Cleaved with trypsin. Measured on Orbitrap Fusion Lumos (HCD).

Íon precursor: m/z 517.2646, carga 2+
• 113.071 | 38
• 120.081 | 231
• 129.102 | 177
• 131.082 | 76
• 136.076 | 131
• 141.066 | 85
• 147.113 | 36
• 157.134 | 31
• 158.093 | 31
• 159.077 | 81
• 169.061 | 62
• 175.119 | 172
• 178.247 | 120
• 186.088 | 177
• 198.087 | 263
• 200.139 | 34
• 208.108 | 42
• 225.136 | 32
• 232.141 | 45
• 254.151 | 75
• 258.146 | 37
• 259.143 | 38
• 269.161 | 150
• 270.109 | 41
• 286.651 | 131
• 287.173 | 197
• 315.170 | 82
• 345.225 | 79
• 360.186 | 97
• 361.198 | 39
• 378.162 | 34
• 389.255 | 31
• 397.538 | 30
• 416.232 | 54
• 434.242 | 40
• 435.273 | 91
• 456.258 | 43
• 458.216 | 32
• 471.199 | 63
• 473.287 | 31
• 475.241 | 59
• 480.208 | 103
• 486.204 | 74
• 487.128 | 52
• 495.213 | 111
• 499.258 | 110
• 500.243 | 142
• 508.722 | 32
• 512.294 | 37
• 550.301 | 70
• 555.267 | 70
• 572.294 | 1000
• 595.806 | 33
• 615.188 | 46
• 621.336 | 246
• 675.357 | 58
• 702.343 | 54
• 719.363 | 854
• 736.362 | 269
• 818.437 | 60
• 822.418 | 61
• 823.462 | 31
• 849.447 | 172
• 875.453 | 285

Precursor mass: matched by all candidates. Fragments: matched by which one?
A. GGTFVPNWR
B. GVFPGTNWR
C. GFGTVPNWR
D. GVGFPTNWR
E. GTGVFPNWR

Choice E, GTGVFPNWR. Compare the matched b and y ions: 6 for A, 3 for B, 5 for C, 3 for D and 11 for E.

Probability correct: 99%
Marked peaks: y1 at 175.12 | y2 at 361.20 | y3 at 475.24 | y4 at 572.29 | y4++ at 286.65 | y5 at 719.36 | y5++ at 360.19 | y6 at 818.44 | y7 at 875.45 | b2 at 159.08 | b4 at 315.17 | y1-NH3 at 158.09 | y3-NH3 at 458.22 | y4-NH3 at 555.27 | y5-NH3 at 702.34 | b2-H2O at 141.07 | b3-H2O at 198.09 | a2 at 131.08 | a4 at 287.17 | internal TGV at 258.15 | imm. F at 120.08
Apparently also in the isolation window: ANLDADFLR [z=2] - b2 at 186.09 | y3 at 435.27 | y4 at 550.30 | y5 at 621.34 | y6 at 736.36 | y7 at 849.45